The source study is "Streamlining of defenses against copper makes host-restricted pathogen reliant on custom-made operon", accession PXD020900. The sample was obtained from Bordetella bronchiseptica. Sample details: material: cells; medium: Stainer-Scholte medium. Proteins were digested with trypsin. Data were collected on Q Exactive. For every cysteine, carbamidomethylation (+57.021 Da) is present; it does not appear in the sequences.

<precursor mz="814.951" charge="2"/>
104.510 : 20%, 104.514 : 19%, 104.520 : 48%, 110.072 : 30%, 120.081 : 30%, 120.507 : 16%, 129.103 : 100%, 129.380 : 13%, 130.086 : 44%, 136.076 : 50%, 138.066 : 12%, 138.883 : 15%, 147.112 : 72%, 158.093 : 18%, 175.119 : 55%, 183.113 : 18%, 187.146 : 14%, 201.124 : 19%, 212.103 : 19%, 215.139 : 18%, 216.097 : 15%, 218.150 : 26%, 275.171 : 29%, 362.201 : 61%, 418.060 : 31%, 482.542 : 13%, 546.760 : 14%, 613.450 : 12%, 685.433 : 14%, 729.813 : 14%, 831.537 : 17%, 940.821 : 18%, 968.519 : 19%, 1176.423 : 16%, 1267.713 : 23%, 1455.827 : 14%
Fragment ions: y1 +K = 147.112; y2 +A = 218.150; y3 +G = 275.171; y4 +S = 362.201; b2 +IT = 215.139; b10 = 968.519; y1-H2O = 129.103; y1-NH3 = 130.086; y2-NH3 = 201.124; a2 = 187.146; int. TGG = 216.097
Suggested sequence: ITGGSPLRGEVTVSGAK
Assignment confidence: probable
Elemental formula: C69H121N21O24
Bond coverage: 6 of 16
Organism: Bordetella bronchiseptica
Precursor neutral mass: 1627.887 Da